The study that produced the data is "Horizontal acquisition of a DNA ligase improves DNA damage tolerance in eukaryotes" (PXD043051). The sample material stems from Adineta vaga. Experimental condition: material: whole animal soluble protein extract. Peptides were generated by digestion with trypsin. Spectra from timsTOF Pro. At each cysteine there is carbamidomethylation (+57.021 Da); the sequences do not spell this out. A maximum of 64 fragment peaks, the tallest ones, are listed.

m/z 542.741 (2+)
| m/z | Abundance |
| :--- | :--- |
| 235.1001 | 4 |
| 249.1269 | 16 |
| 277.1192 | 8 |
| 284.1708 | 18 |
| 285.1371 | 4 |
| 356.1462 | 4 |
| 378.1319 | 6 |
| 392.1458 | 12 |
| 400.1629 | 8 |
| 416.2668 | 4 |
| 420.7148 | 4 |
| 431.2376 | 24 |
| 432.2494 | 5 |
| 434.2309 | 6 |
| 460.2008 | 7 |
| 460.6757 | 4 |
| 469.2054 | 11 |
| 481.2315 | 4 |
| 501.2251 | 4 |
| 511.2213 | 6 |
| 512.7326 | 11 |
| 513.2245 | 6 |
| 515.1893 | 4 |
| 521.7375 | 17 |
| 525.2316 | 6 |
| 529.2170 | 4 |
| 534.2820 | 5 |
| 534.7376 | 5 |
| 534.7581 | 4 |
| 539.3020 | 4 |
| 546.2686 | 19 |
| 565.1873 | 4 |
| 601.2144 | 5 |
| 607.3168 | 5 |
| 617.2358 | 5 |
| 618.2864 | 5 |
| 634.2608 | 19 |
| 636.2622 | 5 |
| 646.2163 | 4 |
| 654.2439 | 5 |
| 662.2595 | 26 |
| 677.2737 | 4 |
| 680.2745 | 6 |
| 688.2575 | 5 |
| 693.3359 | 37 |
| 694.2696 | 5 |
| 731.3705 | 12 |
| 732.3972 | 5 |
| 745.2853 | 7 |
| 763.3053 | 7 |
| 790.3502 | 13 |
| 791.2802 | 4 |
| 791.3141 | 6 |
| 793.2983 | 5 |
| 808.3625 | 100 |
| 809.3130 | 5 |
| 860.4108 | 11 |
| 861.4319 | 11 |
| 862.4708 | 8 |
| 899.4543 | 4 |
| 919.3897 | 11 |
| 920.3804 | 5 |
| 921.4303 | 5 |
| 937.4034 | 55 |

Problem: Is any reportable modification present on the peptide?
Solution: No reportable modification.

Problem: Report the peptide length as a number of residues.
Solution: Length: 8 residues.

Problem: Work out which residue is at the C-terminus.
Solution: It is lysine (K).

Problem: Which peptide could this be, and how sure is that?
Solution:
  FEDFDFHK: near certain

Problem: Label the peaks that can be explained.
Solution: [(808.3625, "y(6)+"), (937.4034, "y(7)+"), (693.3359, "y(5)+"), (431.2376, "y(3)+"), (546.2686, "y(4)+"), (284.1708, "y(2)+"), (249.1269, "a(2)+"), (790.3502, "y(6)-H2O+"), (392.1458, "b(3)+"), (919.3897, "y(7)-H2O+"), (469.2054, "y(7)++"), (277.1192, "b(2)+"), (400.1629, "internal DFH"), (460.2008, "y(7)-H2O++"), (378.1319, "internal DFD"), (654.2439, "b(5)+"), (920.3804, "y(7)-NH3+"), (460.6757, "b(7)-H2O++"), (285.1371, "internal FH")]

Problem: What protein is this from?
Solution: Phosphatidylinositol-3-phosphatase SAC1 (XAT740_LOCUS21616, A0A814TLT1, Adineta ricciae), residues 648 to 655; the same sequence is also encoded elsewhere (other genes: 17).

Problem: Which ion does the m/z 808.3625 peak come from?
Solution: m/z 808.3625 is identified as y(6)+, representing the last 6 residues (DFDFHK), charge 1+.

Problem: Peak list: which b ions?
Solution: b2, b3 and b5.